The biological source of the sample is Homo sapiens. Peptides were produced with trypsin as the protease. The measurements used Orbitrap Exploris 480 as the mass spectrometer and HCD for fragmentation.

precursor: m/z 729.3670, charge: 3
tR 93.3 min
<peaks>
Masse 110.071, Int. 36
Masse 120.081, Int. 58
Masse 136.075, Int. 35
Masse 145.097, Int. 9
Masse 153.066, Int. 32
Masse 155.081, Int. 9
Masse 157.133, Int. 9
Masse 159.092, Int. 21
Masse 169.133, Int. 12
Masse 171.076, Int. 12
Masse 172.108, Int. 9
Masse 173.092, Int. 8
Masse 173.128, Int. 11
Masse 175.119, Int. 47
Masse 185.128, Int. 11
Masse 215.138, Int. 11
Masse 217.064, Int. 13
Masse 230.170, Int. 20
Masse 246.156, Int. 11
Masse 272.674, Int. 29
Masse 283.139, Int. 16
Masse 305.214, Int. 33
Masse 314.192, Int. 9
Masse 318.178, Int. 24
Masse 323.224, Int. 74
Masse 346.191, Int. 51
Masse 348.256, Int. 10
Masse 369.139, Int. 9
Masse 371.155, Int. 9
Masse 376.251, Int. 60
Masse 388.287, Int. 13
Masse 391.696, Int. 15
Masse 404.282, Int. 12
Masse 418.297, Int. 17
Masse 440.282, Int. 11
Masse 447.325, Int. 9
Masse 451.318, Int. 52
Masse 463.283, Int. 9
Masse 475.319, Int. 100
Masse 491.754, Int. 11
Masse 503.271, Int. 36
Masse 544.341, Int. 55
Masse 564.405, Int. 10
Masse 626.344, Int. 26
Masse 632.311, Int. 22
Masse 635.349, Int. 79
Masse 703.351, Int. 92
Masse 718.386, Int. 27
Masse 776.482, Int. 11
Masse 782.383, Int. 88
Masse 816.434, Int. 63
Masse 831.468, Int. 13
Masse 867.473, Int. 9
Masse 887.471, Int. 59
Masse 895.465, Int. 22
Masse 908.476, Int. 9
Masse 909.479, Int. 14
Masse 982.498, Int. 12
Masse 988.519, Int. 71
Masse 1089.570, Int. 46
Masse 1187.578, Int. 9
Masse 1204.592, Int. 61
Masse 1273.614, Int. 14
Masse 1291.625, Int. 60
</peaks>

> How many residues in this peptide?
17 amino acid residues.

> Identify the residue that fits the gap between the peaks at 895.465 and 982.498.
The gap equals 87.033 and corresponds to serine (S), which has a residue mass of 87.032.

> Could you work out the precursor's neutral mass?
Mass (neutral) 2185.079 Da, computed as (m/z − 1.00728) × 3.

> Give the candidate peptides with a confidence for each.
[+304.2071]-AVC[+57.0215]M[+15.9949]LSN[+0.9840]TTAIAEAWAR, probability 99%

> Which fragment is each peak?
175.119: y1 +R
246.156: y2 +A
503.271: y4 +AW
632.311: y5 +E
703.351: y6 +A
816.434: y7 +I
887.471: y8 +A
988.519: y9 +T
1089.570: y10 +T
1204.592: y11 +N[+0.9840]
1291.625: y12 +S
376.251: b1 +[+304.2071]-A
475.319: b2 +V
635.349: b3 +C[+57.0215]
782.383: b4 +M[+15.9949]
895.465: b5 +L
982.498: b6 +S
1273.614: y12-H2O
718.386: b4-CH4SO
831.468: b5-CH4SO
348.256: a1
447.325: a2
867.473: a5
145.097: internal-TA-CO
155.081: internal-TA-H2O
157.133: internal-AI-CO
173.092: internal-TA
185.128: internal-AI
159.092: immonium W
305.214: cleaved tag

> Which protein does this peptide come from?
Tubulin alpha-1A chain (TUBA1A, Q71U36), residues 374 to 390 (shared; other genes: 5).

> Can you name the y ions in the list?
y1, y2, y4, y5, y6, y7, y8, y9, y10, y11 and y12.

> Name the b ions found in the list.
b1, b2, b3, b4, b5 and b6.

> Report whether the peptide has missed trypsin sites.
The peptide contains none.